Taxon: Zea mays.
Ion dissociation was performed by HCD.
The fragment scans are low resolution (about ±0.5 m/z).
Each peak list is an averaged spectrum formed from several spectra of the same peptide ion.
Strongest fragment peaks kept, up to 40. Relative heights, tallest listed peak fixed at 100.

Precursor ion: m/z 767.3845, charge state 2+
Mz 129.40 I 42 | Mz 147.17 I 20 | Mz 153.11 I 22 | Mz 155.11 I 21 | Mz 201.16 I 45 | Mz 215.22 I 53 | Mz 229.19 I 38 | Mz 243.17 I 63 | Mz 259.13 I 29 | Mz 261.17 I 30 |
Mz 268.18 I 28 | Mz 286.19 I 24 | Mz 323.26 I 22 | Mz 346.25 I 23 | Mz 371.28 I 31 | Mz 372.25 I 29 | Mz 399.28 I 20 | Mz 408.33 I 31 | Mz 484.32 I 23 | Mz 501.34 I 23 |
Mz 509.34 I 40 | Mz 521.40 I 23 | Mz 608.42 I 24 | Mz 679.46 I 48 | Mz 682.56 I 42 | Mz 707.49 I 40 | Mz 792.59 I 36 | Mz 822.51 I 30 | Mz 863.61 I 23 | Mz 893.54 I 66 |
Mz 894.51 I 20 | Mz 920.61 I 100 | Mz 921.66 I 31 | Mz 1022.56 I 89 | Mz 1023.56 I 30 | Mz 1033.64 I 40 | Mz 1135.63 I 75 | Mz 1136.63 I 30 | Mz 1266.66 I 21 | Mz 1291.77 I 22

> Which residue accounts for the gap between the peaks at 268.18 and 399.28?
The residue mass of methionine (M) is 131.04, which matches the gap of 131.10.

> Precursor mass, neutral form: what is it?
Neutral mass = 2 × (m/z − 1.00728) = 1532.754 Da.

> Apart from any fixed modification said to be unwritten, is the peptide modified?
None.

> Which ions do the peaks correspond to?
147.17 (y1 +K), 261.17 (y2 +N), 408.33 (y3 +F), 521.40 (y4 +L), 707.49 (y6 +GE), 822.51 (y7 +D), 893.54 (y8 +A), 1022.56 (y9 +E), 1135.63 (y10 +L), 1266.66 (y11 +M), 682.56 (y12 2+ +P), 268.18 (b3 +IGP), 399.28 (b4 +M), 243.17 (y2-H2O), 153.11 (b2-H2O), 371.28 (a4), 484.32 (a5), 894.51 (y8 M+1), 1023.56 (y9 M+1), 1136.63 (y10 M+1)

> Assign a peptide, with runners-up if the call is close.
{"IGPMLEADGELFNK": "99%"}

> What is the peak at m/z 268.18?
The m/z 268.18 peak is b3, meaning the first 3 residues (IGP), charge 1+.

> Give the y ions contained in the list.
y1, y2, y3, y4, y6, y7, y8, y9, y10, y11 and y12.